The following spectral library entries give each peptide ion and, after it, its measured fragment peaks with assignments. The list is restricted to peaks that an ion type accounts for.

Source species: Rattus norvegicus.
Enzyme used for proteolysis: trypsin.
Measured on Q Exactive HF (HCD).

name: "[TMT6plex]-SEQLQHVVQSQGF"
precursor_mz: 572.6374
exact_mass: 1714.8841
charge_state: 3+
mass_to_charge: [120.081, 476.757, 166.086, 574.305, 110.072, 230.170, 526.291, 815.448, 223.108, 575.825, 639.855, 101.072]
y: [1000, 946, 758, 718, 682, 670, 599, 489, 477, 316, 247, 191]
assignment: ["immonium F", "b6^2+", "y1", "b3", "immonium H", "whole tag", "b7^2+", "b5", "y2", "b8^2+", "b9^2+", "immonium Q"]
Certainty: 99%

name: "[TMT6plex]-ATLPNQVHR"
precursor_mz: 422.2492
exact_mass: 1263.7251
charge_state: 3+
mass_to_charge: [110.072, 515.341, 402.256, 175.120, 230.171, 312.178, 411.247, 653.349, 539.307, 487.350, 750.400, 212.103, 522.282, 301.208, 158.093]
y: [1000, 652, 515, 391, 262, 206, 175, 174, 147, 134, 105, 99, 86, 86, 60]
assignment: ["immonium H", "b3", "b2", "y1", "whole tag", "y2", "y3", "y5", "y4", "a3", "y6", "internal PN", "y4-17", "b1", "y1-17"]
Certainty: 99%

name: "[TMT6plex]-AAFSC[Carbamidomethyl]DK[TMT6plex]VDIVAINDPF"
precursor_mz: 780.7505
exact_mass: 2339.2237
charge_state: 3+
mass_to_charge: [263.139, 726.883, 868.478, 832.961, 783.425, 230.170, 1039.557, 120.081, 378.166, 925.024, 982.041, 881.405, 669.369]
y: [1000, 707, 416, 391, 342, 299, 251, 188, 120, 98, 82, 72, 71]
assignment: ["y2", "b9^2+", "b12^2+", "b11^2+", "b10^2+", "whole tag", "b15^2+", "immonium F", "y3", "b13^2+", "b14^2+", "b6", "b8^2+"]
Certainty: 99%

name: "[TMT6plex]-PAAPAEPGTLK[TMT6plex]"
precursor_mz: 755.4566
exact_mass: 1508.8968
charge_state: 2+
mass_to_charge: [469.298, 1041.616, 230.171, 744.485, 398.260, 766.432, 376.276, 1112.659, 441.303, 746.460, 370.266, 489.360, 637.387, 738.437, 1134.638, 873.530, 1021.557, 944.563]
y: [1000, 751, 734, 682, 459, 427, 384, 141, 137, 122, 89, 82, 78, 71, 70, 64, 44, 43]
assignment: ["b3", "y8", "whole tag", "y5", "b2", "b6", "y1", "y9", "a3", "p-18^2+", "a2", "y2", "b5", "a6", "b10", "y6", "b9", "y7"]
Certainty: 99%